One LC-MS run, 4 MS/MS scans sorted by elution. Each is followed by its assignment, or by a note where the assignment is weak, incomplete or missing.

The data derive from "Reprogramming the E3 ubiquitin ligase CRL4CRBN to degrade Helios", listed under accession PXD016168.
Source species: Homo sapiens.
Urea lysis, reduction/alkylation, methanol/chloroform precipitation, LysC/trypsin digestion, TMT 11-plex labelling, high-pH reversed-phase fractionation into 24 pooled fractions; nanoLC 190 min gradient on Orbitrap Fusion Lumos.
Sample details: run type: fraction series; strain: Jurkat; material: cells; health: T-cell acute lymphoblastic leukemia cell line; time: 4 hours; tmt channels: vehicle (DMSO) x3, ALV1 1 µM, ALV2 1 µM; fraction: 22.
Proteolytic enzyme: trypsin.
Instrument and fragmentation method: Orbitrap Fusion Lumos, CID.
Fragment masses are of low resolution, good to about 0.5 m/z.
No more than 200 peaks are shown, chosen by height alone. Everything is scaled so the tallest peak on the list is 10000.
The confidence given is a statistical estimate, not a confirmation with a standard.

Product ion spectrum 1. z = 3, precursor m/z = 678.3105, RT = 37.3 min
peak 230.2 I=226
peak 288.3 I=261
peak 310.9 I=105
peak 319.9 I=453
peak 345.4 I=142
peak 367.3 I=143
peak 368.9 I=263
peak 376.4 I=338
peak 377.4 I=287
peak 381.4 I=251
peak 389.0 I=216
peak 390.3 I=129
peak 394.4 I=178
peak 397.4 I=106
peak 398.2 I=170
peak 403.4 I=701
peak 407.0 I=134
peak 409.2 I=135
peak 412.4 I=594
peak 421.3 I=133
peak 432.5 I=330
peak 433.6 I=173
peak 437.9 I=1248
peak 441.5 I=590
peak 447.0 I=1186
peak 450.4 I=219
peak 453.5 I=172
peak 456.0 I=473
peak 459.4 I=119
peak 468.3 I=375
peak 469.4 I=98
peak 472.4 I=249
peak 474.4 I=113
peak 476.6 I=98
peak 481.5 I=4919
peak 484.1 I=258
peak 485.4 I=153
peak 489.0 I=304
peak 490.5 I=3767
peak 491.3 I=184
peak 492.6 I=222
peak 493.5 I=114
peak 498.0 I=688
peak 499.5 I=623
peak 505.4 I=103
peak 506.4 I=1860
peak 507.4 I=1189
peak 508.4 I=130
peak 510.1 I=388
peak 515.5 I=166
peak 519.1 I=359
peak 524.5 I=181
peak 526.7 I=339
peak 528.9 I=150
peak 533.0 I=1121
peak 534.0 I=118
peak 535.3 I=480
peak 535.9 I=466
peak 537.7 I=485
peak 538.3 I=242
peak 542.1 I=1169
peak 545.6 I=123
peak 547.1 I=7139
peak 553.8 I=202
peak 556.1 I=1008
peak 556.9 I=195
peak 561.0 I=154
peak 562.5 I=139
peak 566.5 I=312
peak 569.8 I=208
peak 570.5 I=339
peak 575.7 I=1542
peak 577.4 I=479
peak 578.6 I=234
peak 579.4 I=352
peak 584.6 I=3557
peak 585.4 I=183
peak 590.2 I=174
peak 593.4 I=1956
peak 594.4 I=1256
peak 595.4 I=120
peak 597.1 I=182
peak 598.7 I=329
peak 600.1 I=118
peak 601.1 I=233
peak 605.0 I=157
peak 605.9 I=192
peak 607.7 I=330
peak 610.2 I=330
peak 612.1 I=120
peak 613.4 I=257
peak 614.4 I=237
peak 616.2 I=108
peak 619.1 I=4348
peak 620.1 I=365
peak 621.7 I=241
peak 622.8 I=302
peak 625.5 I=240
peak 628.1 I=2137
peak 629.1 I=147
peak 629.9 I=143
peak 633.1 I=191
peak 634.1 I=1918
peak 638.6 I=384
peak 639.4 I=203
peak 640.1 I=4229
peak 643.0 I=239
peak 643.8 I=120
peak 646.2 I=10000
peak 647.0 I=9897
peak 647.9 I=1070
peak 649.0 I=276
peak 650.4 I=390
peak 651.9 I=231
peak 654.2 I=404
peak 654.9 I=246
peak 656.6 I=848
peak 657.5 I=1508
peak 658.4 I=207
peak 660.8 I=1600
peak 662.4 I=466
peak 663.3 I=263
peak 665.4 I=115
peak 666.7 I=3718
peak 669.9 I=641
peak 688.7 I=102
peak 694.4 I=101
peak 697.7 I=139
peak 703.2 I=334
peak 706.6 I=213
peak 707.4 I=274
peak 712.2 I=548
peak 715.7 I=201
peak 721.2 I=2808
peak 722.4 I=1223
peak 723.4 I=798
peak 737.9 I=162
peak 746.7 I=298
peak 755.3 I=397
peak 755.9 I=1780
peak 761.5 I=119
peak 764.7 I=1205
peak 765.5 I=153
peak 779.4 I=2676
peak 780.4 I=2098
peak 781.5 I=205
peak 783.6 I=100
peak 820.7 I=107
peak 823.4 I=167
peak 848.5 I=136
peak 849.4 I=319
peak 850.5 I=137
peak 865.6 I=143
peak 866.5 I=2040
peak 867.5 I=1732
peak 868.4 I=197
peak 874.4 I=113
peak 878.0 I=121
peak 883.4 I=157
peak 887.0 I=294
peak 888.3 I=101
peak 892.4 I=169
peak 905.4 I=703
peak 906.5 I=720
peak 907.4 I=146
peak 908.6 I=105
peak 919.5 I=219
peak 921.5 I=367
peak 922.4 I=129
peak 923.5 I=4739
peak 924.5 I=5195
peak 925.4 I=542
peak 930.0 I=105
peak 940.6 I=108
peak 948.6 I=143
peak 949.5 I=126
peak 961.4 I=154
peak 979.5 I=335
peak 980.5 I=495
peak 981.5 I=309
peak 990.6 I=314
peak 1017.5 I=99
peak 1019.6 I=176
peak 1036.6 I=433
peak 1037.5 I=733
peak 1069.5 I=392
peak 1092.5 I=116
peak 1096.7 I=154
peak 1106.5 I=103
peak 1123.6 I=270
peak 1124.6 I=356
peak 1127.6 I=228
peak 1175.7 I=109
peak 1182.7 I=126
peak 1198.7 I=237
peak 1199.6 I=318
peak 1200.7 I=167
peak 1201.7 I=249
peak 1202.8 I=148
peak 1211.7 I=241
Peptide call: [TMT6plex]-THS[Phospho]TSSSLGSGESPFSR (low, 55%); else [TMT6plex]-THSTS[Phospho]SSLGSGESPFSR (very low, 15%); else [TMT6plex]-THST[Phospho]SSSLGSGESPFSR (very low, 15%); else [TMT6plex]-THSTSS[Phospho]SLGSGESPFSR (very low, 10%)
The doubt is over which residue is modified.
Species: Homo sapiens
Annotation, assuming the first:
y4+: 506.4
y5+: 593.4
y6+: 722.4
y7+: 779.4
y8+: 866.5
y9+: 923.5
y10+: 1036.6
y11+: 1123.6
b2+: 468.3
b8++: 556.1
b9++: 584.6
b10++: 628.1
b11++: 656.6
b12++: 721.2
b13++: 764.7
b7-H2O+: 979.5
b8-H2O++: 547.1
b10-H2O++: 619.1
b2+ 13C: 469.4

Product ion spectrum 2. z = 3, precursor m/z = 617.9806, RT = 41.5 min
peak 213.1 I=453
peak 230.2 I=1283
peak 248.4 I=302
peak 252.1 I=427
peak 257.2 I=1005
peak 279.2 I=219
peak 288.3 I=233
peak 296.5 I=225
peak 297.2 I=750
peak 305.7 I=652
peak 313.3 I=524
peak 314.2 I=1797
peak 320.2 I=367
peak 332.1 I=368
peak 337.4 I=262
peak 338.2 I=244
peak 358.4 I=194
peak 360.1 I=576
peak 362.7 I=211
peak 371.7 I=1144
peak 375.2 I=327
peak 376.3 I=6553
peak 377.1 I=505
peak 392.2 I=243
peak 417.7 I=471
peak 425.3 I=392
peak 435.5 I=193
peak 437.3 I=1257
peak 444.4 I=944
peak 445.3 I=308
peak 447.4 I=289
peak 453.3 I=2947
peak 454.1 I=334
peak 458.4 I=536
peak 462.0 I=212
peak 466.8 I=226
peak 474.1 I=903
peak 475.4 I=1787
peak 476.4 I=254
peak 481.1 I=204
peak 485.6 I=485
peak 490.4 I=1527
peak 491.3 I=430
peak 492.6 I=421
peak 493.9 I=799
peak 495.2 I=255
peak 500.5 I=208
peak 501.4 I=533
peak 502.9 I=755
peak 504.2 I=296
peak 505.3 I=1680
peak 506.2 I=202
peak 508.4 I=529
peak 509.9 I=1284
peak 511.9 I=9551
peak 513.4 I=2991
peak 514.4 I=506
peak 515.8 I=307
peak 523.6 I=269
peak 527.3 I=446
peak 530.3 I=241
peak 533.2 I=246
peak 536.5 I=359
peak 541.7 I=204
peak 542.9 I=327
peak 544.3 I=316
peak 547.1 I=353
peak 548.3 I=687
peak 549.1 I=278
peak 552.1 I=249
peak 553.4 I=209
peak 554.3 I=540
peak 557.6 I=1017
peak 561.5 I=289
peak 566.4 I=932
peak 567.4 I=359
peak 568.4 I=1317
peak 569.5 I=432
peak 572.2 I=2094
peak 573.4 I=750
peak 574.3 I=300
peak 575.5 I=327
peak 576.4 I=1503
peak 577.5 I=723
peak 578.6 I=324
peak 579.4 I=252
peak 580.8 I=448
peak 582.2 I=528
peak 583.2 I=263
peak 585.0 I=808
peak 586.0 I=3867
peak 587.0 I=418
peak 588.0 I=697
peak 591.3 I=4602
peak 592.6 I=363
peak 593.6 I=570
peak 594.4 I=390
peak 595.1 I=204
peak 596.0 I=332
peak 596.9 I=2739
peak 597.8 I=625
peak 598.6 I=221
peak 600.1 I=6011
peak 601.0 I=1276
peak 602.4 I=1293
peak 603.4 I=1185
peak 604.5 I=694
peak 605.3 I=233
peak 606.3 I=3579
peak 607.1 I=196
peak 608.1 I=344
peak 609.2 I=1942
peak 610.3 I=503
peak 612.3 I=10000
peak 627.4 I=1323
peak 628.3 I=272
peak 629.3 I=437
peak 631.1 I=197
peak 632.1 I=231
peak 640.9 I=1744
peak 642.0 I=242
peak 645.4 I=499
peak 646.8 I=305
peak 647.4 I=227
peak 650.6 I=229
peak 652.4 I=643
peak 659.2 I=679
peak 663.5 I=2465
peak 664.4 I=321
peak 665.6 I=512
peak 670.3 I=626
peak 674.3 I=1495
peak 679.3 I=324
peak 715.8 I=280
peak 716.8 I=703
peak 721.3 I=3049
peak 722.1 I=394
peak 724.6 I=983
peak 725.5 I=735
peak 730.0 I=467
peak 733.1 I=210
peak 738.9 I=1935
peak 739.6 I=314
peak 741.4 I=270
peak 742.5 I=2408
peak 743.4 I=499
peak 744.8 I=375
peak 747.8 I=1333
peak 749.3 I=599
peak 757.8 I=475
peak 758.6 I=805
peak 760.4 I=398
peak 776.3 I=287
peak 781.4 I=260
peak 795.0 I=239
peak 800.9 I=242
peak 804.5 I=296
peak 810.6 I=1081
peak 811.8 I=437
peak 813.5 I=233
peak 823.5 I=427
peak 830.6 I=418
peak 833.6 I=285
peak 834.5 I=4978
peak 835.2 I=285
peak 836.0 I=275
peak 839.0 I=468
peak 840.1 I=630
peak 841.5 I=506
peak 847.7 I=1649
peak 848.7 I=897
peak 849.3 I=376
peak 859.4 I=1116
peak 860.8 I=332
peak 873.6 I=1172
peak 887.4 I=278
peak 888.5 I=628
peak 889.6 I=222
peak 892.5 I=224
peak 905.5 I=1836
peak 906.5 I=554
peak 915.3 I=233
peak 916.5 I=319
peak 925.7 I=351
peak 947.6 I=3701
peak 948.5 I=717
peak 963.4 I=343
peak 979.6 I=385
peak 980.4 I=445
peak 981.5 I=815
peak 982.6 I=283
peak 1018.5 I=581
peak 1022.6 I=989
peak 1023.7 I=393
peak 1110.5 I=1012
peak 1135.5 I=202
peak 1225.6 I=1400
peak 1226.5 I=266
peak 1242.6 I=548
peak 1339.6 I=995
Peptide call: [TMT6plex]-C[Carbamidomethyl]DSEILYN[Deamidated]NHK[TMT6plex] (high, 99%)
Error: -2.1 ppm
Intensity explained: 33%
Species: Homo sapiens
Annotation:
y1+: 376.3
y2+: 513.4
y2++: 257.2
y3+: 627.4
y3++: 314.2
y4+: 742.5
y4++: 371.7
y5+: 905.5
y5++: 453.3
y6++: 509.9
y7++: 566.4
y9++: 674.3
b2+: 505.3
b4+: 721.3
b5+: 834.5
b6+: 947.6
b7+: 1110.5
b8+: 1225.6
b9+: 1339.6
b10++: 738.9
precursor-H2O+++: 612.3
y1+ 13C: 377.1
b2+ 13C: 506.2
y2+ 13C: 514.4
y3+ 13C: 628.3
y4+ 13C: 743.4
y5+ 13C: 906.5
b6+ 13C: 948.5
b8+ 13C: 1226.5

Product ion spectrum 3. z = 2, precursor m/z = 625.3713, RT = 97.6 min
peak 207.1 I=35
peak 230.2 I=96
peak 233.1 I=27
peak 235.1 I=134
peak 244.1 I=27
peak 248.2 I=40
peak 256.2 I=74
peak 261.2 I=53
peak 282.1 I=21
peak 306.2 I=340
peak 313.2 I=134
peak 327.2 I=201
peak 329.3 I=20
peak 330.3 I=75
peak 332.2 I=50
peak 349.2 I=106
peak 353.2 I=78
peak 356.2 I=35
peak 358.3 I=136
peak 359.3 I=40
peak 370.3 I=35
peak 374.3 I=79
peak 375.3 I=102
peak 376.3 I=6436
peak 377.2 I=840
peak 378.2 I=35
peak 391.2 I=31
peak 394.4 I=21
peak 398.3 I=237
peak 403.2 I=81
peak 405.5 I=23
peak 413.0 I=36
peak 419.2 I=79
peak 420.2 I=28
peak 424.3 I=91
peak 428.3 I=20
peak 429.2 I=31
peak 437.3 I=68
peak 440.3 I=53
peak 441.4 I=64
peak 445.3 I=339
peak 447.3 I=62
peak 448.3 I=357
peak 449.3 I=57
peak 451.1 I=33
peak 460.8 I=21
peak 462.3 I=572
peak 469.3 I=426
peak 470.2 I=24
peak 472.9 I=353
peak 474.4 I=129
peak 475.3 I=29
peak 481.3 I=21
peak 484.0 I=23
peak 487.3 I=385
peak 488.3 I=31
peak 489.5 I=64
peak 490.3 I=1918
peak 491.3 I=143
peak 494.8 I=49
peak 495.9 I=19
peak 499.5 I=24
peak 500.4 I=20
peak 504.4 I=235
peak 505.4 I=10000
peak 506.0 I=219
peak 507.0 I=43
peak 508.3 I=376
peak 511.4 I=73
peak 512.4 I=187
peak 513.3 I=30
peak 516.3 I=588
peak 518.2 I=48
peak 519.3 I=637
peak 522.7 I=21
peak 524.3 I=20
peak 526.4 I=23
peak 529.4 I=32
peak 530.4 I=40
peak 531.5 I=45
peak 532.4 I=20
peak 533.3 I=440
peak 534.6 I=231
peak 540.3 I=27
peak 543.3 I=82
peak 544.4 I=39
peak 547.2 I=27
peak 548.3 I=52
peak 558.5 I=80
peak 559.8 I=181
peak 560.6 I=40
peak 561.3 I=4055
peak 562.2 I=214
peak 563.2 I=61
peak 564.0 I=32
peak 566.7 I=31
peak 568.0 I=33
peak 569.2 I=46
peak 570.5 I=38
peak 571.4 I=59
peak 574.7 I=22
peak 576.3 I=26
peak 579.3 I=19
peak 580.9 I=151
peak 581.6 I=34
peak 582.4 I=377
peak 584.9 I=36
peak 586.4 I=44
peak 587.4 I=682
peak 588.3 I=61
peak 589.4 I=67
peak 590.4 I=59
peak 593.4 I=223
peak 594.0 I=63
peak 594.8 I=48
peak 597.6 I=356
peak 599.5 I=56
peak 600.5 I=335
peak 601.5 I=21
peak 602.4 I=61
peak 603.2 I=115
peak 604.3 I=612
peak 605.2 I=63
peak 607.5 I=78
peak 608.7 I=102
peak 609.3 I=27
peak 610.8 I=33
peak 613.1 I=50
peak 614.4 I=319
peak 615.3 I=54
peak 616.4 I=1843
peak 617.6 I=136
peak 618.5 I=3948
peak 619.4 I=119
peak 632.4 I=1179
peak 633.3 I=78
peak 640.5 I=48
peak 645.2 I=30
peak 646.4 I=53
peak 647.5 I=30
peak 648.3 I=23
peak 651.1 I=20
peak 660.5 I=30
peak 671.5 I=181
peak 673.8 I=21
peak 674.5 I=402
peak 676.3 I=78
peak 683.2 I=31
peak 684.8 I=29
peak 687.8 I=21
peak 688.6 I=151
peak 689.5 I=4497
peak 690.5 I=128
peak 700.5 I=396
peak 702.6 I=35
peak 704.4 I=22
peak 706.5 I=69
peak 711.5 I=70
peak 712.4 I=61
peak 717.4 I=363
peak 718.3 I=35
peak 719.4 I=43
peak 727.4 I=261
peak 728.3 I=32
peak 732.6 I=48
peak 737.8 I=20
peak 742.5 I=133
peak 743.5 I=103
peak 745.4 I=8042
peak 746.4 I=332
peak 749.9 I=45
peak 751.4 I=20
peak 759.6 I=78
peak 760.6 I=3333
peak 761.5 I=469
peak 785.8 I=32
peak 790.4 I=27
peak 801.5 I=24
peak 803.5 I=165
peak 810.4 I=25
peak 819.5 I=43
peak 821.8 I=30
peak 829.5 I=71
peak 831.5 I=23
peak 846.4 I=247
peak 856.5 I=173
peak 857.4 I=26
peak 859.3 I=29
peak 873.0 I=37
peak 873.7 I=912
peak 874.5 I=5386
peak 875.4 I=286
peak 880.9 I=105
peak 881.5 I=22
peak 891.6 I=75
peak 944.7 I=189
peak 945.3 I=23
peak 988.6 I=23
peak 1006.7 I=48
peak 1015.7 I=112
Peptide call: AYAALAALEK[TMT6plex] (high, 99%)
Error: -0.0 ppm
Intensity explained: 79%
Species: Homo sapiens
Annotation:
y1+: 376.3
y2+: 505.4
y3+: 618.5
y4+: 689.5
y5+: 760.6
y6+: 873.7
y7++: 472.9
b3+: 306.2
b4+: 377.2
b5+: 490.3
b6+: 561.3
b7+: 632.4
b8+: 745.4
b9+: 874.5
y2-H2O+: 487.3
y3-H2O+: 600.5
b7-H2O+: 614.4
b8-H2O+: 727.4
a5+: 462.3
a6+: 533.3
a8+: 717.4
precursor-H2O++: 616.4
b4+ 13C: 378.2
y2-H2O+ 13C: 488.3
b5+ 13C: 491.3
b6+ 13C: 562.2
y3-H2O+ 13C: 601.5
b7-H2O+ 13C: 615.3
y3+ 13C: 619.4
b7+ 13C: 633.3
y4+ 13C: 690.5
b8-H2O+ 13C: 728.3
b8+ 13C: 746.4
y5+ 13C: 761.5
b9+ 13C: 875.4

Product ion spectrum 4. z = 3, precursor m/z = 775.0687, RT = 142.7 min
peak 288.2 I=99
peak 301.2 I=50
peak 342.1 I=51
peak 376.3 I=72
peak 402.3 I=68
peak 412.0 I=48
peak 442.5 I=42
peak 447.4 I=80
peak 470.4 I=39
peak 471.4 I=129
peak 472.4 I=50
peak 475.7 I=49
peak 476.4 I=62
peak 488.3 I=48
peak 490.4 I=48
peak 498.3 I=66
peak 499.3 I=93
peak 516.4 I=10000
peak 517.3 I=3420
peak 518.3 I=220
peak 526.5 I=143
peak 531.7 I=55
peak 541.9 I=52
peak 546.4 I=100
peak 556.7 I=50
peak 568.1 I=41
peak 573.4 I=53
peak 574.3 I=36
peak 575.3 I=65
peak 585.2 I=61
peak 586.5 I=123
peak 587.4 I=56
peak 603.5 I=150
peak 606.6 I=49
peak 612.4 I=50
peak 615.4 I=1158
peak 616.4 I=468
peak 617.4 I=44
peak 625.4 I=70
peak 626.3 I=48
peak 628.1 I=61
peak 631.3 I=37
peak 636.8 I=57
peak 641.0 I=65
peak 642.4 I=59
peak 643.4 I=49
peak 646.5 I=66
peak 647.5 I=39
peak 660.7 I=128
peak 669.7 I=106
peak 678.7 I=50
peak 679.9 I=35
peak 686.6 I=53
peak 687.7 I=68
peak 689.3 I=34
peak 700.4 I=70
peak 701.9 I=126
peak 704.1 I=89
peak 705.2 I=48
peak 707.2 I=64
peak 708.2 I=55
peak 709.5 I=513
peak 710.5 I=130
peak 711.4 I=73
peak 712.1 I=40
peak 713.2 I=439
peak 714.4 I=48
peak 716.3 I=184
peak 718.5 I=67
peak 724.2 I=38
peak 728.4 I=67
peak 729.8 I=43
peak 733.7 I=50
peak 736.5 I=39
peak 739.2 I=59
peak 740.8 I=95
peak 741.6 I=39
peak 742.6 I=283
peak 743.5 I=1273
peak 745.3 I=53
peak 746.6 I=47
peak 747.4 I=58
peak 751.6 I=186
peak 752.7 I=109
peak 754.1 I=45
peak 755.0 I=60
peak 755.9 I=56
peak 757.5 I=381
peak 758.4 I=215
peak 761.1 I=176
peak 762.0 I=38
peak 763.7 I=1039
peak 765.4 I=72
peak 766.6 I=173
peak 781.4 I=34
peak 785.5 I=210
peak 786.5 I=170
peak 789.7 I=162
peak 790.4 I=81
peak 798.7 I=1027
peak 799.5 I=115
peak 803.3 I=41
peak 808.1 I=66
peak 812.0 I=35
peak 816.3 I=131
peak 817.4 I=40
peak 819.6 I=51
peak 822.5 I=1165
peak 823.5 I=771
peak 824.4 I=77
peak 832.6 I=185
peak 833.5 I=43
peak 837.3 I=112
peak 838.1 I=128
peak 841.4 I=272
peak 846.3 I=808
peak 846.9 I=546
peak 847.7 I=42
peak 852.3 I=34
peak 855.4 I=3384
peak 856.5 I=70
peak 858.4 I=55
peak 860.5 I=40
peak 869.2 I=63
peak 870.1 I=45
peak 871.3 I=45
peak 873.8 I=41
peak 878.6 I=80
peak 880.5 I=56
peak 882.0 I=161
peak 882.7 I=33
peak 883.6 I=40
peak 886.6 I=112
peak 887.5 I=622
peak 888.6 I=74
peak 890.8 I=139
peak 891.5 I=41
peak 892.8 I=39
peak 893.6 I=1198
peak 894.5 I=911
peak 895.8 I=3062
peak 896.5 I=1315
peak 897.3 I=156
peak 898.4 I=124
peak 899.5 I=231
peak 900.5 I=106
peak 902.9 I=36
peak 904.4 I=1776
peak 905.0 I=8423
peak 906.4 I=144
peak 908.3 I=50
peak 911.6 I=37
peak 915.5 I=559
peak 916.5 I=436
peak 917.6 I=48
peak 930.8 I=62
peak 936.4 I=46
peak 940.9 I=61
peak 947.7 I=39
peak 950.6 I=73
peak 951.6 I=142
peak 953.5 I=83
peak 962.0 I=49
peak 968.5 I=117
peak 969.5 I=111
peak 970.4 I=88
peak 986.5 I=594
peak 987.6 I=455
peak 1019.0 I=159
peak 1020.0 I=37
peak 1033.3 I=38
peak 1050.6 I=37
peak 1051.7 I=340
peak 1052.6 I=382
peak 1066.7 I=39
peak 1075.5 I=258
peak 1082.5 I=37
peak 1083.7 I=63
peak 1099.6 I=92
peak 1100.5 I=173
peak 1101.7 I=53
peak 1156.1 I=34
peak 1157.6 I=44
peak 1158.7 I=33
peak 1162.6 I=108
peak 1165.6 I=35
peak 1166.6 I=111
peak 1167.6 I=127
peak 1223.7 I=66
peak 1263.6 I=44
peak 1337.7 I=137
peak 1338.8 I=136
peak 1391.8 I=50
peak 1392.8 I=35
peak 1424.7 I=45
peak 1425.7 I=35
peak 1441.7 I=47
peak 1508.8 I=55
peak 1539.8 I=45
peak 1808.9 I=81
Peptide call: [TMT6plex]-ATGSYIAGTN[Deamidated]GNSNGLVPMLR (medium, 80%)
Annotation:
y4+: 516.4
y5+: 615.4
y7+: 785.5
y8+: 899.5
y9+: 986.5
b5+: 709.5
b6+: 822.5
b7+: 893.6
b9+: 1051.7
b13++: 713.2
b15++: 798.7
b16++: 855.4
b17++: 904.4
y15-H2O++: 742.6
b16-H2O++: 846.3
b17-H2O++: 895.8
y4+ 13C: 517.3
y5+ 13C: 616.4
b5+ 13C: 710.5
b6+ 13C: 823.5
y8+ 13C: 900.5
y9+ 13C: 987.6